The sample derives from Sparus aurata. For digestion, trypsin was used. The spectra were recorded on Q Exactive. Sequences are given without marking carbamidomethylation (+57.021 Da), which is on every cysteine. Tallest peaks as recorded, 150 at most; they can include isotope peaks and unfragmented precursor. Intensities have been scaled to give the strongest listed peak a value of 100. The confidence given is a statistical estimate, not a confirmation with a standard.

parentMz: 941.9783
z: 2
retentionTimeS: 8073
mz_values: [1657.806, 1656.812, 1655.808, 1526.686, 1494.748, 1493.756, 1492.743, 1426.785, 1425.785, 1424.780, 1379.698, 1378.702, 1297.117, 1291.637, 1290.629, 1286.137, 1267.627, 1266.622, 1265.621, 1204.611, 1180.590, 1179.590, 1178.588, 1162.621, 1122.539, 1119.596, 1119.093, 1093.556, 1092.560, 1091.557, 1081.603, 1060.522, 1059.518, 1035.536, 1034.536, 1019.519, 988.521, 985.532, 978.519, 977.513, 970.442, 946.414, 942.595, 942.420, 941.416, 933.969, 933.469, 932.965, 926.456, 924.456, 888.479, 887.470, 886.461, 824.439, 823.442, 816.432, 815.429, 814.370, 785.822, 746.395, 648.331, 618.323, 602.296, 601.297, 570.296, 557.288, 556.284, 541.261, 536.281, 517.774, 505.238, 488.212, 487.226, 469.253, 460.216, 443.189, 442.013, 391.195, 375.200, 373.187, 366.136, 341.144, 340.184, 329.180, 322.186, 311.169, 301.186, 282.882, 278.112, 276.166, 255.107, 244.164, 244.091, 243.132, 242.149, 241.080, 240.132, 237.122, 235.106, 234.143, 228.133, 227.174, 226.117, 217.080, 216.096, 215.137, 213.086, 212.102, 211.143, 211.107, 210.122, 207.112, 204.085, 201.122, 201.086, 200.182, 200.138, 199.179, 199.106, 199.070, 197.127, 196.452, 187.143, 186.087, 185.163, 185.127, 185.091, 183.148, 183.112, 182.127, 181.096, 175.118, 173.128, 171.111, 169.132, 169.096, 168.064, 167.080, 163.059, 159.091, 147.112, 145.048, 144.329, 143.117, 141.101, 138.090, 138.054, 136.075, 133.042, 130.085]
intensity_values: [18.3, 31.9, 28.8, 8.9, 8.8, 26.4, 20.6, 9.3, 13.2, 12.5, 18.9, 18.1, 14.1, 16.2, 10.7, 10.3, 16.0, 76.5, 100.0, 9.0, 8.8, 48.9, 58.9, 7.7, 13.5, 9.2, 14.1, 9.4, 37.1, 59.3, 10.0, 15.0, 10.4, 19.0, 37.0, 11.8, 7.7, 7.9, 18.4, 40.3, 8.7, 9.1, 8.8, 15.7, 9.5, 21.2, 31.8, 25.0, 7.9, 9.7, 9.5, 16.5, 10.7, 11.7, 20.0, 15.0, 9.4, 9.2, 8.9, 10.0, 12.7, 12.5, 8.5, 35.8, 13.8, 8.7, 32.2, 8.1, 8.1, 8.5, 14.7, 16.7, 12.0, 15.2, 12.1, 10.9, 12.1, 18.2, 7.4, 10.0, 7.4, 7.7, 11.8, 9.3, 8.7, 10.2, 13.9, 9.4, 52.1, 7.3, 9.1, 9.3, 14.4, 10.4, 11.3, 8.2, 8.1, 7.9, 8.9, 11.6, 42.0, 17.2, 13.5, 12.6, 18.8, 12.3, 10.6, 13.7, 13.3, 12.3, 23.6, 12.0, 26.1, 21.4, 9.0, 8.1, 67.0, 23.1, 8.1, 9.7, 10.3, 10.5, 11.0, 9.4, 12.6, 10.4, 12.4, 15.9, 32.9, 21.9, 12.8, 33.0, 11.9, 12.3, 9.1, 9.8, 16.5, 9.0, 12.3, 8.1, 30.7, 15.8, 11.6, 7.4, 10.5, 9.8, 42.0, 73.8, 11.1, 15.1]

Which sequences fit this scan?
1. QVYNLSSGGPGPGLSFFR (confidence 99%)

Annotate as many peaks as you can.
ion	m/z
y1	175.118
y2	322.186
y3	469.253
y4	556.284
y7	823.442
y9	977.513
y10	1034.536
y10++	517.774
y11	1091.557
y12	1178.588
y13	1265.621
y14	1378.702
y15	1492.743
y16	1655.808
b2	228.133
b3	391.195
b4	505.238
b5	618.323
b2-H2O	210.122
b2-NH3	211.107
b3-H2O	373.187
b4-H2O	487.226
b4-NH3	488.212
b5-NH3	601.297
a2	200.138
precursor-H2O++	932.965
internal-GL-CO	143.117
internal-GL	171.111
internal-LS-CO	173.128
internal-LS-H2O	183.112
internal-LS	201.122
internal-SF-CO	207.112
internal-GGP	212.102
internal-SF	235.106
internal-YN	278.112
imm. Y	136.075
y4 isotope	557.288
b5-NH3 isotope	602.296
y7 isotope	824.439
precursor-H2O++ isotope	933.469
precursor-H2O++ 2nd isotope	933.969
y9 isotope	978.519
y10 isotope	1035.536
y11 isotope	1092.560
y11 2nd isotope	1093.556
y12 isotope	1179.590
y12 2nd isotope	1180.590
y13 isotope	1266.622
y13 2nd isotope	1267.627
y14 isotope	1379.698
y15 isotope	1493.756
y15 2nd isotope	1494.748
y16 isotope	1656.812
y16 2nd isotope	1657.806